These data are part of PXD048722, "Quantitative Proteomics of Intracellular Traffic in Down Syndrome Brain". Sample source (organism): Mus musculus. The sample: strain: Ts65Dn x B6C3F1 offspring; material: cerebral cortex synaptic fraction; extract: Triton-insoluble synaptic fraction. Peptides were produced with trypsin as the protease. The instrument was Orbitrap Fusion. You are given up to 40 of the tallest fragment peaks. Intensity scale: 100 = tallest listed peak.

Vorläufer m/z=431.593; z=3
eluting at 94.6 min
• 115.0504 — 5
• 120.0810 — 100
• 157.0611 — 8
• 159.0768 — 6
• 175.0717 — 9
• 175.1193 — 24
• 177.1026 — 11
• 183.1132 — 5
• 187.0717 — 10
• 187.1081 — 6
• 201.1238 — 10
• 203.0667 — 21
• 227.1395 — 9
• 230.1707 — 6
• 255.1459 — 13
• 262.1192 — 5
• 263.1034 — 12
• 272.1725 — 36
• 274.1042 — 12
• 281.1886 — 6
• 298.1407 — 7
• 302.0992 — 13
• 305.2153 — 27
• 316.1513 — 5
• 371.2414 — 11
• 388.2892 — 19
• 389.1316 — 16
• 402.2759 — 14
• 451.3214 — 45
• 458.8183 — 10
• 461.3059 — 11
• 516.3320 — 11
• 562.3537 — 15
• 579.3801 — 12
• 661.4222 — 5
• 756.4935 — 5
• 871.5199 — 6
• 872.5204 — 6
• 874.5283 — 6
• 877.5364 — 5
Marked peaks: b2 = 115.05, immonium F = 120.08, y1 = 175.12, y2-NH3 = 255.15, b3 = 262.12, FD internal = 263.10, y2 = 272.17, tag ion = 305.22, y3 = 371.24, y4(2+) = 402.28, y5(2+) = 458.82, y6(2+) = 516.33, DIK(tmtpro) internal = 661.42
Peptide matches:
  GGFDIK(tmtpro)VPR	very high
Elemental formula: C53[13C]7H98N14[15N]2O15; Share of listed intensity explained: 48%; Cleavages seen: 7 of 8; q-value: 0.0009; From protein: Cytoplasmic FMR1-interacting protein 2 (Cyfip2, Q5SQX6); Residues: 540-548; Observed mass: 1291.757 Da; Residues the ladder does not order: none